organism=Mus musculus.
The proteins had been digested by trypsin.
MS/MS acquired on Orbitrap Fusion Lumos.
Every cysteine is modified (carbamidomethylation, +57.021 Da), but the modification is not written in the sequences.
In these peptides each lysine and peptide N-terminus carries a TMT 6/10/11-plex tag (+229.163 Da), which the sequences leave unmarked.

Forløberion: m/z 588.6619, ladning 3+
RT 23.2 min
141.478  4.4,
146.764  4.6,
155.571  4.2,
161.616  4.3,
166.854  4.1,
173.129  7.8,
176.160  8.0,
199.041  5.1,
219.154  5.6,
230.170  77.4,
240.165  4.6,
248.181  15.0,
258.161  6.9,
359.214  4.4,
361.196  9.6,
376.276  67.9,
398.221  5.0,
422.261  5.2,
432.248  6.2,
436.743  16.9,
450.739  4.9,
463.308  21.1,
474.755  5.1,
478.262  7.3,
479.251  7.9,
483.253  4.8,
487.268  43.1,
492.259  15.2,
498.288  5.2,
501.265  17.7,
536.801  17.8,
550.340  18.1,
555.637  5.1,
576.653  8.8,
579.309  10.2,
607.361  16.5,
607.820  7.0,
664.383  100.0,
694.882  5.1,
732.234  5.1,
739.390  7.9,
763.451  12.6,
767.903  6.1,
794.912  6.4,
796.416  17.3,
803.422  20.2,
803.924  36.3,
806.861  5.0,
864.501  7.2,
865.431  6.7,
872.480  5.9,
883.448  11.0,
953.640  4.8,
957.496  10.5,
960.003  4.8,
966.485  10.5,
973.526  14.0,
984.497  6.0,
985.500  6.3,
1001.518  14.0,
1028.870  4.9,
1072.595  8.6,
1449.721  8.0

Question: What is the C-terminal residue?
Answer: Lysine, written K.

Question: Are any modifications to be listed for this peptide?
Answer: No reportable modification.

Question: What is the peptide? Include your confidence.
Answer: ERPSGGSTVGGSSK, 0.99

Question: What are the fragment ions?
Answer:
376.276 y1
463.308 y2
550.340 y3
607.361 y4
664.383 y5
763.451 y6
864.501 y7
359.214 b1
258.161 b2 2+
450.739 b7 2+
1001.518 b8
501.265 b8 2+
579.309 b10 2+
607.820 b11 2+
498.288 b2-NH3
739.390 b5-NH3
796.416 b6-NH3
398.221 b6-H2O 2+
883.448 b7-NH3
984.497 b8-NH3
492.259 b8-H2O 2+
973.526 a8
230.170 whole tag
985.500 b8-NH3 13C